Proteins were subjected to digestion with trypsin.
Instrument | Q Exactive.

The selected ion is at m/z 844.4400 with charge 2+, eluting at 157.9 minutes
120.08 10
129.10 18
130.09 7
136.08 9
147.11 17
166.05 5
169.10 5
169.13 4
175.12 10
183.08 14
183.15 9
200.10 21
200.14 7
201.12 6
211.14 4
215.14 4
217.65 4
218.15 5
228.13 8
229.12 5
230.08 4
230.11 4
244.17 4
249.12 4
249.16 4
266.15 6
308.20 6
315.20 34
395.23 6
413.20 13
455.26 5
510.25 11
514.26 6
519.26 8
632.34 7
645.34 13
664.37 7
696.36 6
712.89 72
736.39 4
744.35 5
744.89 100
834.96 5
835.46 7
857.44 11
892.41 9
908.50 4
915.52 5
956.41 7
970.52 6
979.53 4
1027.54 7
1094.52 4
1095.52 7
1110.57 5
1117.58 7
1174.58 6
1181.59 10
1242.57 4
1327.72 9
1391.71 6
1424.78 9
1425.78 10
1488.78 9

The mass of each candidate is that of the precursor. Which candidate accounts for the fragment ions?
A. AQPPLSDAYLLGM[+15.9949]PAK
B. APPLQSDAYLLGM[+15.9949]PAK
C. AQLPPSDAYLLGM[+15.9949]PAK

A (AQPPLSDAYLLGM[+15.9949]PAK). b and y ions matched to peaks: 13 for A, 10 for B and 11 for C.

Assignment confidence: confident
Matched peaks:
* 129.10 = y1-H2O
* 130.09 = y1-NH3
* 136.08 = imm Y
* 147.11 = y1
* 169.10 = int. PA
* 183.08 = b2-NH3
* 183.15 = int. PL-CO
* 200.10 = b2
* 200.14 = y2-H2O
* 201.12 = y2-NH3
* 211.14 = int. PL
* 218.15 = y2
* 308.20 = int. PPL
* 315.20 = y3
* 395.23 = int. PPLS
* 413.20 = int. PLSD
* 455.26 = y5-CH4SO
* 510.25 = int. PPLSD
* 519.26 = y5
* 632.34 = y6
* 664.37 = y13-CH4SO++
* 696.36 = y13++
* 712.89 = y14-CH4SO++
* 736.39 = y14-NH3++
* 744.89 = y14++
* 908.50 = y8
* 915.52 = y9-CH4SO
* 979.53 = y9
* 1117.58 = y11-CH4SO
* 1181.59 = y11
* 1327.72 = y13-CH4SO
* 1391.71 = y13
* 1424.78 = y14-CH4SO
* 1425.78 = y14-CH4SO isotope
* 1488.78 = y14